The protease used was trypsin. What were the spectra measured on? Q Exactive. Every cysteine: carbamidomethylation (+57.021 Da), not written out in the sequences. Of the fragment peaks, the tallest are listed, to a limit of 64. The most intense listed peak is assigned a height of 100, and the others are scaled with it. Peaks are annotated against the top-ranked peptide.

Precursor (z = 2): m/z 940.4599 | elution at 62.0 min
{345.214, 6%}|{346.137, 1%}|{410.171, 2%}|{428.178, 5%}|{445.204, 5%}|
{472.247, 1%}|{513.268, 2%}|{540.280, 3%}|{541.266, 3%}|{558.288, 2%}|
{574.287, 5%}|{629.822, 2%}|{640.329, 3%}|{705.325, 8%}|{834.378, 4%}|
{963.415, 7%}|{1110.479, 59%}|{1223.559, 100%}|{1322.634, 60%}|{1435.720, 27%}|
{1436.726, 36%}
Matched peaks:
y(3) +PTK: 345.214
y(6) +GGD: 574.287
y(7) +M: 705.325
y(8) +E: 834.378
y(9) +E: 963.415
y(10) +F: 1110.479
y(11) +L: 1223.559
y(12) +V: 1322.634
y(13) +L: 1435.720
b(4): 346.137
b(5) +V: 445.204
b(6) +L: 558.288
b(5)-NH3: 428.178
b(6)-H2O: 540.280
b(6)-NH3: 541.266
b(7)-NH3: 640.329
y(13) isotope: 1436.726
Peptide matches:
1) SSGNVLVLFEEMGGDPTK: very strong
Mods: none
Formula: C81H130N20O29S
Precursor mass error: +1.0 ppm
Explained intensity: 98%
Cleavages seen: 10 of 17
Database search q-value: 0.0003